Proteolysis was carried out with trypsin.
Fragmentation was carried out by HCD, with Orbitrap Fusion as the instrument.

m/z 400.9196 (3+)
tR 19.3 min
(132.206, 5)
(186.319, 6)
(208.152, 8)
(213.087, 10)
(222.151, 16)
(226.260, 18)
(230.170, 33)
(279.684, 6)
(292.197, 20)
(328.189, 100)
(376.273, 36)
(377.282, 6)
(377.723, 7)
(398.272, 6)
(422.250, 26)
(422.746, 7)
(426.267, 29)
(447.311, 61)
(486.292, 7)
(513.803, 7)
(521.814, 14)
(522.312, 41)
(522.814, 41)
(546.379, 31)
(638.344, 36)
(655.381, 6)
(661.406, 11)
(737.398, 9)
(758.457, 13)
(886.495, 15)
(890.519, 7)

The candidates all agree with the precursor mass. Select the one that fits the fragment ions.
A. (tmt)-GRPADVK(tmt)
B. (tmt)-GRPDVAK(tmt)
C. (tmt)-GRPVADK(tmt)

B, peptide (tmt)-GRPDVAK(tmt).

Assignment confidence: 99%
Peak annotations:
- y1, 376.273
- y2, 447.311
- y3, 546.379
- y4, 661.406
- y5, 758.457
- b2++, 222.151
- b4++, 328.189
- b5++, 377.723
- b2-NH3, 426.267
- b4-NH3, 638.344
- internal PD, 213.087
- cleaved tag, 230.170